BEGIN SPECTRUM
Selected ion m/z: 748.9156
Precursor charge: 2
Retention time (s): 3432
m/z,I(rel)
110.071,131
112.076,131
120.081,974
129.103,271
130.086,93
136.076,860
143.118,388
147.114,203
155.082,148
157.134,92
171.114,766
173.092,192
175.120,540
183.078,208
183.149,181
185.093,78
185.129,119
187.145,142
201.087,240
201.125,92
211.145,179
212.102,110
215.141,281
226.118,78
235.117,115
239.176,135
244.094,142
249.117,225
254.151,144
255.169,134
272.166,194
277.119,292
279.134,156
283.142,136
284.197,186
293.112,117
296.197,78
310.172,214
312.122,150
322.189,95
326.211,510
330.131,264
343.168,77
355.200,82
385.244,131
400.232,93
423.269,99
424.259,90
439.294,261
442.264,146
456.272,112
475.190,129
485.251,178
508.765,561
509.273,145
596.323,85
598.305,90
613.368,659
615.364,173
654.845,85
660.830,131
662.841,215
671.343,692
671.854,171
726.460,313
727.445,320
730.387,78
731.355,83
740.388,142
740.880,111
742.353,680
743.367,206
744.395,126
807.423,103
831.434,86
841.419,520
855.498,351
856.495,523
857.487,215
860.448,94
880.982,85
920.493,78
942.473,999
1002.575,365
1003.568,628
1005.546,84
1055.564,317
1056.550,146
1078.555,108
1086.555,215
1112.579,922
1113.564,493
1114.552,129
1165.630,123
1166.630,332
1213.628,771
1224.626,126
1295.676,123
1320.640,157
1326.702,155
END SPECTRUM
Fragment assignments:
942.473,y7
120.081,imm(F)
1112.579,y9
136.076,imm(Y)
1213.628,y10
171.114,b2
742.353,y5
175.120,y1
841.419,y6
143.118,a2
1055.564,y8
284.197,b3
485.251,y3
1326.702,y11
442.264,b5
740.388,precursor-NH3(2+)
385.244,b4
322.189,y2
598.305,y10-H2O(2+)
424.259,b5-H2O
654.845,y11-H2O(2+)
Candidate: VALTGLTVAE(+57.02)YFR, medium

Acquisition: The sample is from Homo sapiens. Sample details: material: kidney biopsy, formalin-fixed paraffin-embedded; clinical group: focal segmental glomerulosclerosis (children). Proteolysis was carried out with trypsin. Instrument: Q Exactive HF; fragmentation: HCD.